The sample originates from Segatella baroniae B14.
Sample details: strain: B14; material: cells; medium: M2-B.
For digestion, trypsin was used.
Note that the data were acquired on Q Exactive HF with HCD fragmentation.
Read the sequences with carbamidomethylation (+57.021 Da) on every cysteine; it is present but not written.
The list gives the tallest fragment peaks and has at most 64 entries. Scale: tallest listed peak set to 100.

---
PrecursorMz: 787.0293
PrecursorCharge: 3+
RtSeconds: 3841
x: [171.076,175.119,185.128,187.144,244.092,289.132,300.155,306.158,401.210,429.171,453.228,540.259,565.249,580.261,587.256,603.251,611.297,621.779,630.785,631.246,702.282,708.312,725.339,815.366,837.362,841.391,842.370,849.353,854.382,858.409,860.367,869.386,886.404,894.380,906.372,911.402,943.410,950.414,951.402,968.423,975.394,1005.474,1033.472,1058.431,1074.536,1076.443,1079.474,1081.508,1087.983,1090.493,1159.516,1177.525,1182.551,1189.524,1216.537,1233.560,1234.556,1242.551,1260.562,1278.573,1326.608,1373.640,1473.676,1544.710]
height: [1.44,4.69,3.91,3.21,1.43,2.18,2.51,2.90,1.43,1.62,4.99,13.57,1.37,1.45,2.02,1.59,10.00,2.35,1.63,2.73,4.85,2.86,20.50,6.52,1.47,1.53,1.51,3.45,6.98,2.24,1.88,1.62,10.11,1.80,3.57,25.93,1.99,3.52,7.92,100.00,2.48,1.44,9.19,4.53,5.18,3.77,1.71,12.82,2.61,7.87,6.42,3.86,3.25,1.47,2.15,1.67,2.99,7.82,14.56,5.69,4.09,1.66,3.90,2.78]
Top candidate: ALDTYNHAFGSTIGGENASFMR
Est. probability: 0.99
Next best: n/a
Mods: none
Calculated monoisotopic mass: 2358.0699 Da
Error: -1.6 ppm
Backbone bonds with an ion: 18 of 21
Protein: Uncharacterized protein (PBR_1730, D8DW09)
Order taken from the database: A1-L2, T4-N6
Marked peaks: 175.119 is y1 | 306.158 is y2 | 453.228 is y3 | 540.259 is y4 | 611.297 is y5 | 725.339 is y6 | 854.382 is y7 | 911.402 is y8 | 968.423 is y9 | 1081.508 is y10 | 1182.551 is y11 | 1326.608 is y13 | 1473.676 is y14 | 1544.710 is y15 | 841.391 is y16++ | 1087.983 is y20++ | 185.128 is b2 | 300.155 is b3 | 815.366 is b7 | 886.404 is b8 | 1033.472 is b9 | 1090.493 is b10 | 1177.525 is b11 | 1278.573 is b12 | 289.132 is y2-NH3 | 708.312 is y6-NH3 | 837.362 is y7-NH3 | 894.380 is y8-NH3 | 950.414 is y9-H2O | 951.402 is y9-NH3 | 1079.474 is y20-NH3++ | 1159.516 is b11-H2O | 580.261 is b11-H2O++ | 1260.562 is b12-H2O | 630.785 is b12-H2O++ | 1373.640 is b13-H2O | 858.409 is a8 | 1005.474 is a9 | 244.092 is internal EN